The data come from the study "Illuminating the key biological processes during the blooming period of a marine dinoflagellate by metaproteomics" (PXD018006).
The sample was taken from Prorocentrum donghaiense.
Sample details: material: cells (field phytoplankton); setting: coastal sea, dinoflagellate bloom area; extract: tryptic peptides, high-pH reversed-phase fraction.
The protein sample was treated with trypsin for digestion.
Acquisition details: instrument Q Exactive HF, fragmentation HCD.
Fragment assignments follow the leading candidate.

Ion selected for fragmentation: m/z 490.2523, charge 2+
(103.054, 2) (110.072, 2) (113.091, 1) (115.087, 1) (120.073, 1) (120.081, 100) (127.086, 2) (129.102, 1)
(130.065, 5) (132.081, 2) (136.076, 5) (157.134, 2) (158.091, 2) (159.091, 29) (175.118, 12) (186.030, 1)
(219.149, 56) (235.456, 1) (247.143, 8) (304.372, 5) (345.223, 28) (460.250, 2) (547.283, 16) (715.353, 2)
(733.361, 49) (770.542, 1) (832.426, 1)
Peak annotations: y1 175.12 | y3 345.22 | y4 460.25 | y5 547.28 | y6 733.36 | y7 832.43 | b2 247.14 | y1-NH3 158.09 | y6-H2O 715.35 | a2 219.15 | F immonium 120.08 | W immonium 159.09
Possible sequences:
* FVWSN(deam)GIR (99%)
Theoretical neutral mass: 978.4923 Da; Precursor mass error: -2.3 ppm; Matched intensity: 90%; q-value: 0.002; Neutral mass: 978.490 Da